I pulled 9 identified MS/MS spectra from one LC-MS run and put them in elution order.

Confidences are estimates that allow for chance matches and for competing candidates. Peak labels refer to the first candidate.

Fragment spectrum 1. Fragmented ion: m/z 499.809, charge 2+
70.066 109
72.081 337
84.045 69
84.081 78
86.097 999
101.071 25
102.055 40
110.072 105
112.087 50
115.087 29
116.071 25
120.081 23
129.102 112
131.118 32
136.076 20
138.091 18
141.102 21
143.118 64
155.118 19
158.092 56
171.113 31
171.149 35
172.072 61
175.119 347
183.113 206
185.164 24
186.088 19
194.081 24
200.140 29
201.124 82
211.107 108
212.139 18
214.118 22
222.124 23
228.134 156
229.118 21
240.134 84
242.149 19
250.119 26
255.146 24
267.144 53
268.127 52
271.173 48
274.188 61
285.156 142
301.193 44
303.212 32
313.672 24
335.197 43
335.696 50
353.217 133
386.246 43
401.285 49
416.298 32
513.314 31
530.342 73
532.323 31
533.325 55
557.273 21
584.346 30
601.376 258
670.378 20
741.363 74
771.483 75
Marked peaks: 303.212 -> y2 +RK; 601.376 -> y6; 301.193 -> y6 2+; 771.483 -> y8 +GL; 386.246 -> y8 2+; 228.134 -> b2 +NL; 285.156 -> b3 +G; 129.102 -> y1-H2O; 584.346 -> y6-NH3; 211.107 -> b2-NH3; 267.144 -> b3-H2O; 268.127 -> b3-NH3; 200.140 -> a2; 143.118 -> int(LG-CO); 171.113 -> int(LG); 242.149 -> int(LGA); 72.081 -> Imm-V; 84.081 -> Imm-K-NH3; 86.097 -> Imm-L/I; 112.087 -> Imm-R-NH3
Peptide: NLGLGAAVRK
Chance of being right: 85%
Not ruled out: NLGLAGAVRK (5%)
Calculated mass: 997.6033 Da; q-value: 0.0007; Protein's organism: Priestia megaterium; Observed mass: 997.603 Da

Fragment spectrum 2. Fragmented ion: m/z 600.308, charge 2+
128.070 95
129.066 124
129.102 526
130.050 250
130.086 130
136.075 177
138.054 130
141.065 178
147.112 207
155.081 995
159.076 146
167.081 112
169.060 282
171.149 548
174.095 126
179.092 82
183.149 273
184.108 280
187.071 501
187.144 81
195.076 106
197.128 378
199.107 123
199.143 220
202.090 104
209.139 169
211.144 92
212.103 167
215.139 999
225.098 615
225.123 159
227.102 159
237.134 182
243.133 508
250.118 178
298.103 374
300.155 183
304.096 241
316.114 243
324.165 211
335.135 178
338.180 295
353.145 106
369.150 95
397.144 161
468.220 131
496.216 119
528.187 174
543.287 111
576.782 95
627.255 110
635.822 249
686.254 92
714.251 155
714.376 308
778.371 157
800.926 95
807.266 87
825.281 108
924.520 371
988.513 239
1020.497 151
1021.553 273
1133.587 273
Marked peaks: 147.112 -> y1 +K; 778.371 -> y6; 988.513 -> y8 +PI; 543.287 -> y9 2+ +P; 212.103 -> b2 +NP; 129.102 -> y1-H2O; 130.086 -> y1-NH3; 714.376 -> y6-CH4SO; 195.076 -> b2-NH3; 184.108 -> a2
Peptide: NPPINEQM[Oxidation]LK
Chance of being right: 90%
Calculated mass: 1198.6016 Da; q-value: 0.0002; Protein's organism: Priestia megaterium; Observed mass: 1198.601 Da

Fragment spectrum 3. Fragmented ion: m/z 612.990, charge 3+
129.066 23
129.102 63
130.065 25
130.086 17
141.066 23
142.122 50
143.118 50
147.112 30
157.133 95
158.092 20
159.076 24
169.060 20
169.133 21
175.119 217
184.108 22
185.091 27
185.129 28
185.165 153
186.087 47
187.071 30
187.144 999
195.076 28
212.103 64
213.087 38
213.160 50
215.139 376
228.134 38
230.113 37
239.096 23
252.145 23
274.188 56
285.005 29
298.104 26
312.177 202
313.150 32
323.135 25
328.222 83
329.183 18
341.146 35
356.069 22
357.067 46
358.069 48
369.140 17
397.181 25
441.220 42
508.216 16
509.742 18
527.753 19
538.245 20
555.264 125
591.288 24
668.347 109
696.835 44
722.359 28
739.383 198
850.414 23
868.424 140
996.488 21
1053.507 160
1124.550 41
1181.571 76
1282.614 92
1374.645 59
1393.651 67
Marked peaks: 175.119 -> y1 +R; 312.177 -> y2 +H; 441.220 -> y3 +E; 555.264 -> y4 +N; 668.347 -> y5 +L; 739.383 -> y6 +A; 868.424 -> y7 +E; 996.488 -> y8 +Q; 1053.507 -> y9 +G; 1124.550 -> y10 +A; 1181.571 -> y11 +G; 591.288 -> y11 2+; 1282.614 -> y12 +T; 215.139 -> b2 +TI; 328.222 -> b3 +L; 158.092 -> y1-NH3; 722.359 -> y6-NH3; 850.414 -> y7-H2O; 1393.651 -> y13-NH3; 696.835 -> y13-H2O 2+; 187.144 -> a2; 129.066 -> int(GA); 141.066 -> int(TG-H2O); 157.133 -> int(AL-CO); 159.076 -> int(TG); 185.129 -> int(AL); 185.165 -> int(LV-CO); 186.087 -> int(GQ); 212.103 -> int(QT-H2O); 213.160 -> int(LV); 228.134 -> int(VQ); 230.113 -> int(QT); 329.183 -> int(VQT)
Peptide: TILVQTGAGQEALNEHR
Chance of being right: 99%
Calculated mass: 1835.9490 Da; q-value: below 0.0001; Protein's organism: Priestia megaterium; Observed mass: 1835.948 Da

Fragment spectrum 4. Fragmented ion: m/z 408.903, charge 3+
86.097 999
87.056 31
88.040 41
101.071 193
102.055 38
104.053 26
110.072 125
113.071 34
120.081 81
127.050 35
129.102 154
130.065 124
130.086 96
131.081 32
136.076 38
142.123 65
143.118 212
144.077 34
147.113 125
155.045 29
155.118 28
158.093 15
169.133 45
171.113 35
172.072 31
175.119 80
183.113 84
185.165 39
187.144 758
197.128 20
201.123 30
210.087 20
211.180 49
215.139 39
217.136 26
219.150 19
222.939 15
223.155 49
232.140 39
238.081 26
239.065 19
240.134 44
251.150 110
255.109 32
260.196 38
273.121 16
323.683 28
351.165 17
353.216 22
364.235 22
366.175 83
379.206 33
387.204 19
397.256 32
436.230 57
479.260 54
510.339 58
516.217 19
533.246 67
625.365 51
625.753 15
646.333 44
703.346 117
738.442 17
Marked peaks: 147.113 -> y1 +K; 260.196 -> y2 +I; 397.256 -> y3 +H; 510.339 -> y4 +I; 625.365 -> y5 +D; 738.442 -> y6 +L; 215.139 -> b2 +TI; 129.102 -> y1-H2O; 130.086 -> y1-NH3; 197.128 -> b2-H2O; 187.144 -> a2; 144.077 -> int(NG-CO); 172.072 -> int(NG); 223.155 -> int(IH-CO); 251.150 -> int(IH); 255.109 -> int(NGT-H2O); 273.121 -> int(NGT); 364.235 -> int(IHI); 366.175 -> int(DIH); 479.260 -> int(LDIH); 86.097 -> Imm-L/I; 87.056 -> Imm-N; 88.040 -> Imm-D; 110.072 -> Imm-H
Peptide: TINGTLDIHIK
Chance of being right: 99%
Calculated mass: 1223.6874 Da; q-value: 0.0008; Protein's organism: Priestia megaterium; Observed mass: 1223.687 Da

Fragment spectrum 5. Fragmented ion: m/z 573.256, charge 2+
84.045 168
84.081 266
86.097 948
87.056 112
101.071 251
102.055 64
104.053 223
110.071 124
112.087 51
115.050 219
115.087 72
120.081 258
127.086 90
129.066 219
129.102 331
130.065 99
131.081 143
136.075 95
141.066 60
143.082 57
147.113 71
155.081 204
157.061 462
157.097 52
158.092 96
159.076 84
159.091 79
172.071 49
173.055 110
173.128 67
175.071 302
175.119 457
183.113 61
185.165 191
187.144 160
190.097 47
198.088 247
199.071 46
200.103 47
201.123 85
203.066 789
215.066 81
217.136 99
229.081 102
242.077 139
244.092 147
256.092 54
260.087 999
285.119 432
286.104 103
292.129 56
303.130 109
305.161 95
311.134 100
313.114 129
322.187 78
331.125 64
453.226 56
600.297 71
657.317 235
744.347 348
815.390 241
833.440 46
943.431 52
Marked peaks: 175.119 -> y1 +R; 322.187 -> y2 +F; 453.226 -> y3 +M; 600.297 -> y4 +F; 657.317 -> y5 +G; 744.347 -> y6 +S; 815.390 -> y7 +A; 203.066 -> b2 +SD; 260.087 -> b3 +G; 331.125 -> b4 +A; 158.092 -> y1-NH3; 305.161 -> y2-NH3; 242.077 -> b3-H2O; 313.114 -> b4-H2O; 175.071 -> a2; 303.130 -> a4; 101.071 -> int(GA-CO); 115.087 -> int(AA-CO); 129.066 -> int(GA); 131.081 -> int(AS-CO); 141.066 -> int(AS-H2O); 143.082 -> int(AA); 159.076 -> int(AS); 173.055 -> int(DG); 200.103 -> int(GAA); 244.092 -> int(DGA); 292.129 -> int(SGF); 104.053 -> Imm-M; 112.087 -> Imm-R-NH3; 120.081 -> Imm-F
Peptide: SDGAASGFMFR
Chance of being right: 99%
Calculated mass: 1144.4971 Da; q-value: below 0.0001; Protein's organism: Priestia megaterium; Observed mass: 1144.497 Da

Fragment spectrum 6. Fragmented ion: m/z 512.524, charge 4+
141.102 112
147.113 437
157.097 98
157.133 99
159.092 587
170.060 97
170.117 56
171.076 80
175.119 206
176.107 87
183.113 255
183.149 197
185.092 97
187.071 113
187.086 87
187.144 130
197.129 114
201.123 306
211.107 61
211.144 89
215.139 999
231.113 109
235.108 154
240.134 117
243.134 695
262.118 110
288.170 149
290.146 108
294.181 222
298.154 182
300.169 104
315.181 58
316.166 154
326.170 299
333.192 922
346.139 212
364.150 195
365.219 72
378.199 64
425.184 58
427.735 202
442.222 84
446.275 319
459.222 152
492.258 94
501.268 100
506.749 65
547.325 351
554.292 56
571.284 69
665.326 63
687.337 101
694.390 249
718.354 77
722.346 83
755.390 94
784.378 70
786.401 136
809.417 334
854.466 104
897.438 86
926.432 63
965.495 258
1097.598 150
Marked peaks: 147.113 -> y1 +K; 333.192 -> y2 +W; 446.275 -> y3 +L; 547.325 -> y4 +T; 694.390 -> y5 +F; 809.417 -> y6 +D; 243.134 -> b2 +IE; 315.181 -> y2-H2O; 316.166 -> y2-NH3; 554.292 -> b10-H2O 2+; 215.139 -> a2; 157.097 -> int(VG); 183.149 -> int(PL-CO); 187.071 -> int(GE); 211.144 -> int(PL); 300.169 -> int(LW); 326.170 -> int(DPL); 346.139 -> int(DFT-H2O); 364.150 -> int(DFT); 501.268 -> int(KKED); 159.092 -> Imm-W
Peptide: IEVGEKKEDPLDFTLWK
Chance of being right: 90%
Calculated mass: 2046.0674 Da; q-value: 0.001; Protein's organism: Priestia megaterium; Observed mass: 2046.067 Da

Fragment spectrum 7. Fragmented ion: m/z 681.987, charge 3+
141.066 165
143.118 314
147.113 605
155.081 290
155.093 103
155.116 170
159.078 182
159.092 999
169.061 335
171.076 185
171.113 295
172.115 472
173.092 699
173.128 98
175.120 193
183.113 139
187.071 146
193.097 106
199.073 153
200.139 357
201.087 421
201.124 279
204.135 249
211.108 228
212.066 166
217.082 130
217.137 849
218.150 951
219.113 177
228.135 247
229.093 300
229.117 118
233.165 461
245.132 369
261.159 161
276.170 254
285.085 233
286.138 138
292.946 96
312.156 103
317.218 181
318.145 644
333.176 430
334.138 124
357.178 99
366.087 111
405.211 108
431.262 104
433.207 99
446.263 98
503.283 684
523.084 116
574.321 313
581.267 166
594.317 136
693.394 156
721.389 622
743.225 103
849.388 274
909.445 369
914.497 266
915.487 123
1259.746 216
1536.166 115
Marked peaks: 147.113 -> y1 +K; 218.150 -> y2 +A; 333.176 -> y3 +D; 446.263 -> y4 +L; 503.283 -> y5 +G; 574.321 -> y6 +A; 721.389 -> y7 +F; 909.445 -> y9 +GM; 201.087 -> b2 +AE; 200.139 -> y2-H2O; 201.124 -> y2-NH3; 173.092 -> a2; 286.138 -> int(GLD); 357.178 -> int(AGLD); 405.211 -> int(EFK); 159.092 -> Imm-W
Peptide: AEFKETQWDGMFAGLDAK
Chance of being right: 99%
Calculated mass: 2042.9408 Da; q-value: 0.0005; Protein's organism: Priestia megaterium; Observed mass: 2042.939 Da

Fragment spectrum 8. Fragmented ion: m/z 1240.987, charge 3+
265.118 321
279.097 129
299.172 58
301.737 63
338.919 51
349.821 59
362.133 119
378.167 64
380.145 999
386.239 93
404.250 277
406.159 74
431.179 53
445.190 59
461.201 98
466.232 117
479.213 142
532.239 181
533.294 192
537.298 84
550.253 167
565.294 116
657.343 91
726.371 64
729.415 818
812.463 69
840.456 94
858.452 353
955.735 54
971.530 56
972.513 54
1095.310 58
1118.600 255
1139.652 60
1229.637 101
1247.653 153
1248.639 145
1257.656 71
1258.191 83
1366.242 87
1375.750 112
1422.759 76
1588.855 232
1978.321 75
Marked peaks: 404.250 -> y4; 533.294 -> y5 +E; 729.415 -> y7 +PV; 858.452 -> y8 +E; 971.530 -> y9 +I; 1118.600 -> y10 +F; 1247.653 -> y11 +E; 1375.750 -> y12 +K; 1588.855 -> y15 +GGV; 265.118 -> b2 +TY; 380.145 -> b3 +D; 479.213 -> b4 +V; 550.253 -> b5 +A; 386.239 -> y4-H2O; 840.456 -> y8-H2O; 1229.637 -> y11-H2O; 362.133 -> b3-H2O; 461.201 -> b4-H2O; 532.239 -> b5-H2O; 279.097 -> int(YD); 299.172 -> int(VAQ); 378.167 -> int(YDV); 431.179 -> int(TDDV); 445.190 -> int(LTDD)
Peptide: TYDVAQSLLTDDVLKEDLLGGVKEFIEPVEGTVK
Chance of being right: 90%
Calculated mass: 3719.9397 Da; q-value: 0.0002; Protein's organism: Priestia megaterium; Observed mass: 3719.939 Da

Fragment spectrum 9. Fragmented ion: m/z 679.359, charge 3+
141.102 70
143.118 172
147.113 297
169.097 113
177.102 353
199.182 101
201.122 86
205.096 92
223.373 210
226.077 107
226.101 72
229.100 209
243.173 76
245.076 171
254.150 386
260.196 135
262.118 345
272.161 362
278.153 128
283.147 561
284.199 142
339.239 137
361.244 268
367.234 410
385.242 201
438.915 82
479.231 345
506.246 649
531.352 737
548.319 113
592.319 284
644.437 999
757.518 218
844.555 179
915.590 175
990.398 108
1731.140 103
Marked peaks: 147.113 -> y1 +K; 260.196 -> y2 +L; 361.244 -> y3 +T; 531.352 -> y5 +GL; 644.437 -> y6 +I; 757.518 -> y7 +I; 844.555 -> y8 +S; 915.590 -> y9 +A; 592.319 -> y16 3+; 205.096 -> b2 +GF; 262.118 -> b3 +G; 243.173 -> y2-NH3; 990.398 -> b9-H2O; 177.102 -> a2; 201.122 -> int(SI); 245.076 -> int(DE); 254.150 -> int(IAS-H2O); 272.161 -> int(IAS); 284.199 -> int(IIG); 385.242 -> int(IASI)
Peptide: GFGLEEMDEIASIIGLTLK
Chance of being right: 99%
Calculated mass: 2035.0547 Da; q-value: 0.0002; Protein's organism: Priestia megaterium; Observed mass: 2035.055 Da

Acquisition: The material is from Priestia megaterium NBRC 15308 = ATCC 14581. Conditions of this sample: strain: NBRC 15308 (ATCC 14581). Protein digestion was performed with trypsin. Acquired on Q Exactive.